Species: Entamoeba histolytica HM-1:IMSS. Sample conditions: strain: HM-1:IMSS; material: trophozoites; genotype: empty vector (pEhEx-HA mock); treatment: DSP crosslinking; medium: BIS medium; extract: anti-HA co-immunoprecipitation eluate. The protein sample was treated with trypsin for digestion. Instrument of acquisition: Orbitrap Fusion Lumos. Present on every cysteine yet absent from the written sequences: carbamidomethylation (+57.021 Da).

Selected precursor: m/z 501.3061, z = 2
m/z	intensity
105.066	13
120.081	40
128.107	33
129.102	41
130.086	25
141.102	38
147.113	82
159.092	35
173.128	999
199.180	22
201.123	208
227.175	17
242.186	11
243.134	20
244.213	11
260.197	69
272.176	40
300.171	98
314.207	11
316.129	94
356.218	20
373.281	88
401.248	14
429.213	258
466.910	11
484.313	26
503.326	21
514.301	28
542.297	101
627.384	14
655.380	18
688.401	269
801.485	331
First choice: SIIWEILK
Match probability: 0.90
Next best: SIIWELLK (0.05)
Leucine and isoleucine cannot be told apart here.
Precursor error: +1.9 ppm | Intensity explained: 93% | Bond coverage: 5 of 7 | Observed mass: 1000.598 Da | Residues whose order the peaks leave open: S1-I2, W4-E5
What each peak is (top candidate):
y1-H2O 129.102
y1-NH3 130.086
y1 147.113
W immonium 159.092
a2 173.128
internal II-CO 199.180
b2 201.123
internal II 227.175
y2-H2O 242.186
internal EI 243.134
y2 260.197
internal IW-CO 272.176
internal IW 300.171
b3 314.207
internal WE 316.129
internal EIL 356.218
y3 373.281
y6++ 401.248
internal IWE 429.213
y4-H2O 484.313
internal IIWE 542.297
y5 688.401
y6 801.485